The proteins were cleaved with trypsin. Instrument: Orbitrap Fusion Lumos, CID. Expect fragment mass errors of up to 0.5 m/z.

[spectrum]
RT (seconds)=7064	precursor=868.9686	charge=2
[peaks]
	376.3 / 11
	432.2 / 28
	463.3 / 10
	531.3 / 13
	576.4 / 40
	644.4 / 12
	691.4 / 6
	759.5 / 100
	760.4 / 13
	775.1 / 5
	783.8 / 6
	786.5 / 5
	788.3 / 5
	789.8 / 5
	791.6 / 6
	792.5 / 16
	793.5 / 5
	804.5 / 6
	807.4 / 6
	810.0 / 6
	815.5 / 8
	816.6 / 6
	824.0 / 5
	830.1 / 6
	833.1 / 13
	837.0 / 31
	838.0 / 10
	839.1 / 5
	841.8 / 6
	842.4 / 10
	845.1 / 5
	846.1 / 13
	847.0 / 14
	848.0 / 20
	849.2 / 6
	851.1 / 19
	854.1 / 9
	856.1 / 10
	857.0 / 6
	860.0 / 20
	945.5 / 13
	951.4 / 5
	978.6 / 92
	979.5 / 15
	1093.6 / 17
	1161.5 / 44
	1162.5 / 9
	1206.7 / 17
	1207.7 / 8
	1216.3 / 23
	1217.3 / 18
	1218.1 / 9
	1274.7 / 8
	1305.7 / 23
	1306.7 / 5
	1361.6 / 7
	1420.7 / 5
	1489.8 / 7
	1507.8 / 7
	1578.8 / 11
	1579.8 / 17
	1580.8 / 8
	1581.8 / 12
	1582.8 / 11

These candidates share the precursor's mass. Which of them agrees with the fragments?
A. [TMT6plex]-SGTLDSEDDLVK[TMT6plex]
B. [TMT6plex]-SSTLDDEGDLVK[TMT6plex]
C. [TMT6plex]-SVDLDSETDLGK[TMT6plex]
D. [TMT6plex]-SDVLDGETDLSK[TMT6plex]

Answer: D
Ion types: b and y; matched: 3 for A, 5 for B, 10 for C and 19 for D.

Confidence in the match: confident, 99%
Ion assignments:
| m/z | ion |
|---|---|
| 376.3 | y1 |
| 432.2 | b2 |
| 463.3 | y2 |
| 531.3 | b3 |
| 576.4 | y3 |
| 644.4 | b4 |
| 691.4 | y4 |
| 759.5 | b5 |
| 760.4 | b5 M+1 |
| 792.5 | y5 |
| 793.5 | y5 M+1 |
| 860.0 | precursor-H2O(2+) |
| 945.5 | b7 |
| 978.6 | y7 |
| 979.5 | y7 M+1 |
| 1093.6 | y8 |
| 1161.5 | b9 |
| 1162.5 | b9 M+1 |
| 1206.7 | y9 |
| 1207.7 | y9 M+1 |
| 1274.7 | b10 |
| 1305.7 | y10 |
| 1306.7 | y10 M+1 |
| 1361.6 | b11 |
| 1420.7 | y11 |